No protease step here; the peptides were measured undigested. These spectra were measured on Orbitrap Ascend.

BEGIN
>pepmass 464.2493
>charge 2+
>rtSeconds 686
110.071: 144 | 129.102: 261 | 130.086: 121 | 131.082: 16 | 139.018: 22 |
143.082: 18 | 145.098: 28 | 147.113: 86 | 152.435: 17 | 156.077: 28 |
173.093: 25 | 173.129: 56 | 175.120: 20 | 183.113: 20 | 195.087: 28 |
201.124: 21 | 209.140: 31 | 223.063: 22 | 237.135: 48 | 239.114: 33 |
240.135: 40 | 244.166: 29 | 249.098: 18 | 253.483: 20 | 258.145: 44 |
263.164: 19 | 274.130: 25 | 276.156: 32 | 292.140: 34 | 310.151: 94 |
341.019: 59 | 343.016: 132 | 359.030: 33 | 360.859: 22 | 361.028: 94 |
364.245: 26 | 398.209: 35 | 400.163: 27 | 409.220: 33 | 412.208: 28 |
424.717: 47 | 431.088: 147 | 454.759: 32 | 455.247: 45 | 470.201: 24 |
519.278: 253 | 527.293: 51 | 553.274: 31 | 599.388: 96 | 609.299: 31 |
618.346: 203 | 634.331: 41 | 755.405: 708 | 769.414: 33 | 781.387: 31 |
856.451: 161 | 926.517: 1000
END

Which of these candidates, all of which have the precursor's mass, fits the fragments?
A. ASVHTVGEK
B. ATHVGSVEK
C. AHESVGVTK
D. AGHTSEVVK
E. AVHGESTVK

Choice B, ATHVGSVEK.

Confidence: 0.99
Fragment assignments: 110.071 [immonium H], 129.102 [y1-H2O], 130.086 [y1-NH3], 145.098 [a2], 147.113 [y1], 173.093 [b2], 209.140 [HV-CO internal], 237.135 [HV internal], 239.114 [TH internal], 258.145 [y2-H2O], 276.156 [y2], 292.140 [b3-H2O], 310.151 [b3], 409.220 [b4], 455.247 [prec-H2O^2], 519.278 [y5], 553.274 [b6], 618.346 [y6], 634.331 [b7-H2O], 755.405 [y7], 781.387 [b8], 856.451 [y8]